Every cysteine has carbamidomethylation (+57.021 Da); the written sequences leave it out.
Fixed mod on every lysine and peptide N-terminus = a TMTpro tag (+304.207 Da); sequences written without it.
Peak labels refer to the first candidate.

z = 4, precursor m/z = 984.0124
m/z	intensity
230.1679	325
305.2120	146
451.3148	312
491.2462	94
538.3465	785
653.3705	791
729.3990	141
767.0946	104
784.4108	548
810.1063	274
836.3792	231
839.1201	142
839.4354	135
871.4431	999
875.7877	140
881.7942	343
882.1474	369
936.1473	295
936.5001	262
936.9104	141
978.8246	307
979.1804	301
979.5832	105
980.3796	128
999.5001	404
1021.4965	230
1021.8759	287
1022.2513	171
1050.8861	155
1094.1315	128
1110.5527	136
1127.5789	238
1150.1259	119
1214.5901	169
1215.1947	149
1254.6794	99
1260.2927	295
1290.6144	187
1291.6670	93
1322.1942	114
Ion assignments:
- 451.3148: y1 +K
- 538.3465: y2 +S
- 653.3705: y3 +D
- 784.4108: y4 +M
- 871.4431: y5 +S
- 999.5001: y6 +Q
- 1290.6144: y8 +YQ
- 836.3792: b5
- 729.3990: b11³⁺
- 1150.1259: b12²⁺ +L
- 767.0946: b12³⁺
- 810.1063: b13³⁺ +E
- 839.1201: b14³⁺ +S
- 1322.1942: b15²⁺ +Q
- 881.7942: b15³⁺
- 936.1473: b16³⁺ +Y
- 491.2462: y6-H2O²⁺
- 305.2120: tag ion
Proposed peptide: TGEEDKKINEELESQYQQSMDSK
Assignment confidence: 99%
Calculated mass: 3932.0467 Da
Mass error: -6.7 ppm
Cleavages seen: 13 of 22
Stretches of unproven order: T1-D5, K6-E11

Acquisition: Species in the dataset: Homo sapiens and Bos taurus. Experimental condition: strain: Expi293; material: cell line tryptic peptides; treatment: Tris quench. The digestion used trypsin. Instrument used: Orbitrap Ascend. Fragmentation used: HCD.